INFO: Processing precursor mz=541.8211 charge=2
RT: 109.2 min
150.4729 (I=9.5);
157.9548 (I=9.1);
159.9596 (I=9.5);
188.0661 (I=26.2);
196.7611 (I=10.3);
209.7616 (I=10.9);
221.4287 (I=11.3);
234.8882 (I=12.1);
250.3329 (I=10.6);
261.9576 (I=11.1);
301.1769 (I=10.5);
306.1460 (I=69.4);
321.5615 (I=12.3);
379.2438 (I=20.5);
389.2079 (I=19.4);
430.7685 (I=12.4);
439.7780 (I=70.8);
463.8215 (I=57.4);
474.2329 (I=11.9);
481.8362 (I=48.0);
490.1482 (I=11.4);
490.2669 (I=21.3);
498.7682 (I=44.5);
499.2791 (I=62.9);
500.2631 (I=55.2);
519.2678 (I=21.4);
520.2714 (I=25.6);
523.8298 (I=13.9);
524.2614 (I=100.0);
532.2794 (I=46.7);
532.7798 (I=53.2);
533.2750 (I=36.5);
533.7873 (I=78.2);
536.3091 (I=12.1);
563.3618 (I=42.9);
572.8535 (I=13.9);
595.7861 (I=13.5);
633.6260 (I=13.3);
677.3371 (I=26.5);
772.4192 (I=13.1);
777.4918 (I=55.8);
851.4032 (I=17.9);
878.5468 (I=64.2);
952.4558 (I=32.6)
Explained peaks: 306.1460 = y2; 520.2714 = y4; 379.2438 = b3; 563.3618 = b5; 777.4918 = b7; 878.5468 = b8; 439.7780 = b8^2+; 430.7685 = b8-H2O^2+
Suggested sequence: KIHALTITW (good, 90%)
PTMs: none | Chemical formula: C52H83N13O12 | Precursor error: -0.7 ppm | Intensity explained: 27% | Bonds covered: 4 of 8 | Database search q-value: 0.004 | From protein: Nardilysin (NRDC, O43847) | Organism: Homo sapiens | Order taken from the database: K1-H3, A4-L5, T6-I7

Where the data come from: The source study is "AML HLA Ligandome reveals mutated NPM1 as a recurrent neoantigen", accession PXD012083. The sample material stems from Homo sapiens. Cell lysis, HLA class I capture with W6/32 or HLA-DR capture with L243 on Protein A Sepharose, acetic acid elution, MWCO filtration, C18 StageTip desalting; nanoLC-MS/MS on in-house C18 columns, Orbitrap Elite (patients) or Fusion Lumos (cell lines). Sample details: material: peripheral blood mononuclear cells; clinical group: acute myeloid leukemia; extract: HLA-bound peptides (immunoprecipitation). The peptides were not produced by a protease digestion step. Fragmentation: CID.